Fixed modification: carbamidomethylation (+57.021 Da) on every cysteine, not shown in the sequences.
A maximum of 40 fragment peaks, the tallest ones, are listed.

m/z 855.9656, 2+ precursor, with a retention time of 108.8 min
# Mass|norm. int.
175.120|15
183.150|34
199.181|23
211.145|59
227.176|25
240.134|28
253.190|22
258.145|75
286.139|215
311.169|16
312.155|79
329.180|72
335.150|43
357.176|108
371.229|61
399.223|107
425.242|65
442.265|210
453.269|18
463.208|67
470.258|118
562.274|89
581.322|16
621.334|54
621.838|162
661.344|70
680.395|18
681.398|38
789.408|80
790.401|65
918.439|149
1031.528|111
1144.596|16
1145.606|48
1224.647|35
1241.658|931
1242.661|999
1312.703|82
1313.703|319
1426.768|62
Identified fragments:
mz,ion
175.120,y1
335.150,y2
463.208,y3
562.274,y4
661.344,y5
789.408,y6
918.439,y7
1031.528,y8
1144.596,y9
1241.658,y10
621.334,y10++
1312.703,y11
286.139,b3
399.223,b4
470.258,b5
680.395,b7
1224.647,y10-NH3
258.145,a3
371.229,a4
442.265,a5
183.150,PL-CO internal
199.181,IL-CO internal
211.145,PL internal
227.176,IL internal
357.176,EQV internal
453.269,PLLE internal
1242.661,y10 M+1
Best hit: N(+0.98)GILAPLLEQVVQCR
Estimated confidence: 0.98
Modifications: deamidation on N1 | Monoisotopic mass: 1709.9134 Da | Error: +1.9 ppm | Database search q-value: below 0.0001 | Protein: Vacuolar protein sorting-associated protein 35 (SMACR_01064, A0A8S8ZM29) | Location: 233-247 | Organism: Sordaria macrospora | Neutral mass: 1709.917 Da

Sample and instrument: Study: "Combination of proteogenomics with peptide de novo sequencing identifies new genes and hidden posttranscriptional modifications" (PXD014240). The sample was taken from Sordaria macrospora. The digestion used trypsin.